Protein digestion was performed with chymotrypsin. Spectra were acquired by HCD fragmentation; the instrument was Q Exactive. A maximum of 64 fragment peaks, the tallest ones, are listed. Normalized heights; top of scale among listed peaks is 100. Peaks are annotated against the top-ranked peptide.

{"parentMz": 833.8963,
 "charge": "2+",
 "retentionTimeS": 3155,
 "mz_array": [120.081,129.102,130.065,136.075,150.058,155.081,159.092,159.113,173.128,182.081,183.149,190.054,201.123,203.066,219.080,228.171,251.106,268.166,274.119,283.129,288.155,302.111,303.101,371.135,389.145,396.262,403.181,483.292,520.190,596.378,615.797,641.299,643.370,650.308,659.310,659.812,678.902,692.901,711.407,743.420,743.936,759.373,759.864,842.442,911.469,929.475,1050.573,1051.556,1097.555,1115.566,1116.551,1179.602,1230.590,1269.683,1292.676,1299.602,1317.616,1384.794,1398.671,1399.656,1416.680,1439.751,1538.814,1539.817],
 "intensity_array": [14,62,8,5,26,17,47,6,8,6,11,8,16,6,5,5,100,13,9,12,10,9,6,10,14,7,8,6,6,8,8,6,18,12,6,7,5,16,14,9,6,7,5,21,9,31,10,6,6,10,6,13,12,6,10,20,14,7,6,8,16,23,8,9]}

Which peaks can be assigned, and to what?
y_1 150.058
y_2 251.106
b_2 155.081
b_3 268.166
b_4 396.262
b_5 483.292
b_6 596.378
b_7 711.407
b_8 842.442
b_9 929.475
b_10 1115.566
b_11 1230.590
b_11²⁺ 615.797
b_12 1317.616
b_12²⁺ 659.310
b_13 1416.680
b_14²⁺ 759.373
b_9-H2O 911.469
b_10-H2O 1097.555
b_12-H2O 1299.602
b_12-H2O²⁺ 650.308
b_13-H2O 1398.671
b_13-NH3 1399.656
SI-CO internal 173.128
SI internal 201.123
DS internal 203.066
MS internal 219.080
SW internal 274.119
SVT internal 288.155
WD internal 302.111
SWD-H2O internal 371.135
SWD internal 389.145
DSVT internal 403.181
DMSW internal 520.190
Imm-W 159.092
b_12²⁺ iso1 659.812

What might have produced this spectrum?
GPIKSIDMSWDSVTM
P(correct): 99%

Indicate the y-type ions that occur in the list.
y1 and y2.

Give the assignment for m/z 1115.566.
The peak at m/z 1115.566 belongs to b_10, i.e. the first 10 residues (GPIKSIDMSW), charge 1+.

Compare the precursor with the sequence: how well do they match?
Calculated m/z 833.8944 implies an error of +2.3 ppm.